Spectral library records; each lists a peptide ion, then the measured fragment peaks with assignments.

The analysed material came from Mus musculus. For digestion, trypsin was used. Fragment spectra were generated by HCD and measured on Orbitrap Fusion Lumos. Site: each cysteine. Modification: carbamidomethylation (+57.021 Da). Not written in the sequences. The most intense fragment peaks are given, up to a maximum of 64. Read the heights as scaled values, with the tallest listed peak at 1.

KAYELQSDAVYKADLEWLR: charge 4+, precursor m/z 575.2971
902.466|1.00 = y7
783.900|0.83 = y13(2+) M+1
605.329|0.66 = b5
783.395|0.58 = y13(2+)
492.244|0.54 = b4
682.872|0.46 = y11(2+) M+1
1030.561|0.43 = y8
597.319|0.42 = y9(2+)
831.434|0.38 = y6
1193.632|0.37 = y9
474.282|0.36 = y3
682.372|0.35 = y11(2+)
716.402|0.34 = y5
622.354|0.32
647.352|0.31 = y10(2+) M+1
740.380|0.30
899.492|0.27
603.323|0.26 = y4
646.851|0.24 = y10(2+)
274.102|0.24 = internal SDA
515.786|0.23 = y8(2+)
519.279|0.21
518.777|0.21
733.383|0.21 = b6
292.165|0.20 = internal YK
175.118|0.20 = y1
739.886|0.18 = y12(2+)
838.916|0.17 = y14-NH3(2+)
504.779|0.15
587.313|0.15 = b5-H2O
363.200|0.14 = b3
543.769|0.12
855.424|0.12
935.449|0.12 = b8
364.149|0.12 = internal AYE
203.065|0.11 = internal SD
235.107|0.11 = internal AY
577.324|0.11
783.767|0.11
774.890|0.11 = y13-NH3(2+)
784.039|0.10
901.475|0.10
293.113|0.10 = internal YE
373.170|0.10 = internal SDAV
288.201|0.10 = y2
871.496|0.09
830.410|0.09
1006.481|0.09 = b9
474.207|0.09
741.364|0.09
267.115|0.08
345.181|0.08
918.428|0.08 = b8-NH3
233.163|0.08
478.228|0.08 = internal YKAD
159.091|0.08 = immonium W
543.273|0.08 = y18(4+)
774.384|0.08 = y13-H2O(2+)
890.451|0.07
742.340|0.07
235.141|0.07
406.197|0.07 = internal YEL
989.468|0.07 = b9-NH3
792.398|0.07
Chance of being right: 99%